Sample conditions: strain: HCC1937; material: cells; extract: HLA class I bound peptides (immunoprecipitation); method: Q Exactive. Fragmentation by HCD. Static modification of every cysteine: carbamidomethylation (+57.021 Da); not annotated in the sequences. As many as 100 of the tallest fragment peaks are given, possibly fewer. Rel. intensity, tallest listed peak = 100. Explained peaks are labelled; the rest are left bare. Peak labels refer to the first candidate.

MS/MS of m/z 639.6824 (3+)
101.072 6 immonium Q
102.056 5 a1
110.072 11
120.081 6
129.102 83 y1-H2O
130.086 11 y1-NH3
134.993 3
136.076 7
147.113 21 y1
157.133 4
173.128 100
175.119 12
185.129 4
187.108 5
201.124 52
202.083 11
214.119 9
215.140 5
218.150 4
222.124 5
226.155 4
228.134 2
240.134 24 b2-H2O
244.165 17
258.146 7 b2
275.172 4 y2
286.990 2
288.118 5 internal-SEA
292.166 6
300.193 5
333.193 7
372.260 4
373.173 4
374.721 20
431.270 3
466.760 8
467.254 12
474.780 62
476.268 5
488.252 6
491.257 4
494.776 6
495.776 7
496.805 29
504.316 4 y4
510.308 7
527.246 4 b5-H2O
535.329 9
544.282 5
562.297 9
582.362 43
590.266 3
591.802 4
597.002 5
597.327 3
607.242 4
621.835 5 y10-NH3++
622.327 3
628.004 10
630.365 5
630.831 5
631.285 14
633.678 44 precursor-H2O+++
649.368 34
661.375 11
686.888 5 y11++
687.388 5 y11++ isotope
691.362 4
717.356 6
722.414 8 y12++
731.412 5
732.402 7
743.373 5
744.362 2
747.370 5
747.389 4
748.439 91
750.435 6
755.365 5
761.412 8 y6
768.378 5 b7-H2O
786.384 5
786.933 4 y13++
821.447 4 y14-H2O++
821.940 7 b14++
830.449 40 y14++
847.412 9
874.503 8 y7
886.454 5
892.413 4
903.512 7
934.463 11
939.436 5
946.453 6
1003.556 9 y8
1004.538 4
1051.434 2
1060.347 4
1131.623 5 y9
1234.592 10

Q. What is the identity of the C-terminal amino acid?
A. The residue is lysine (K).

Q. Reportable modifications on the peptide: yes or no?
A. None to report.

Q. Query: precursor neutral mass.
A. Result 1916.025 Da; calc: (m/z − 1.00728) × 3.

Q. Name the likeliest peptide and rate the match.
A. EKSEAIQKELEQTKQK
How sure: 99%

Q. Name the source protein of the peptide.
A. SUN domain-containing protein 1 (SUN1, O94901), residues 447 to 462.

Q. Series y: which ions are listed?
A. y1, y2, y4, y6, y7, y8, y9, y11, y12, y13 and y14.

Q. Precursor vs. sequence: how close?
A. m/z calculated: 639.6811. Resulting error: +2.0 ppm.

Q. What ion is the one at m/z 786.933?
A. m/z 786.933 is assigned as y13++, that is, the last 13 residues (EAIQKELEQTKQK), charge 2+.